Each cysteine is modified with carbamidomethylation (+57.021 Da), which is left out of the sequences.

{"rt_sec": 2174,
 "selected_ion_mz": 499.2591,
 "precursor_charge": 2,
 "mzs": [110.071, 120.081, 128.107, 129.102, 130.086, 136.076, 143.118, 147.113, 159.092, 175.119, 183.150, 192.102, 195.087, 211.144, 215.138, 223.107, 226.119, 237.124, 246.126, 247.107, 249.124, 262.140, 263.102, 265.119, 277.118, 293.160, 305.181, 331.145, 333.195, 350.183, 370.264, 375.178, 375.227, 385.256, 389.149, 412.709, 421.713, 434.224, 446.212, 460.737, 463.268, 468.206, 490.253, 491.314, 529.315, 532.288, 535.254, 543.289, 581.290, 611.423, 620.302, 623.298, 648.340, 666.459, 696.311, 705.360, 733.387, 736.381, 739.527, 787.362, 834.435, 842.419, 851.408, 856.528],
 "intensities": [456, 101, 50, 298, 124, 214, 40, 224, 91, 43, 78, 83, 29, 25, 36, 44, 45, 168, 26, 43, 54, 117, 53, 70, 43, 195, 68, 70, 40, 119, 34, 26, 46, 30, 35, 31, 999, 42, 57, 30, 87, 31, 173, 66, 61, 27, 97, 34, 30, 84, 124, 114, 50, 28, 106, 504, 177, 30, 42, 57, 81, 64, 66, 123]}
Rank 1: [Acetyl]-LHGICLDK, good
PTMs: acetylation on the N-terminus
Molecular formula: C43H72N12O13S
Monoisotopic mass: 996.5063 Da
Share of listed intensity explained: 60%
Backbone bonds with an ion: 7 of 7
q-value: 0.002
Residues the ladder does not order: none
Marked peaks: y1 (147.113); y2 (262.140); y3 (375.227); y4 (535.254); y5 (648.340); y6 (705.360); y7 (842.419); y7++ (421.713); b2 (293.160); b3 (350.183); b4 (463.268); b5 (623.298); b6 (736.381); b7 (851.408); y1-H2O (129.102); y1-NH3 (130.086); y7-H2O++ (412.709); a1 (128.107); prec-H2O++ (490.253); int(HG) (195.087); int(GIC) (331.145); int(CLD) (389.149); int(HGIC) (468.206); immonium H (110.071)

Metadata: Conditions of this sample: run type: standard; material: synthetic tryptic peptide pool. Instrument and fragmentation method: Orbitrap Fusion ETD, HCD. No biological sample was used; the peptides were synthesised.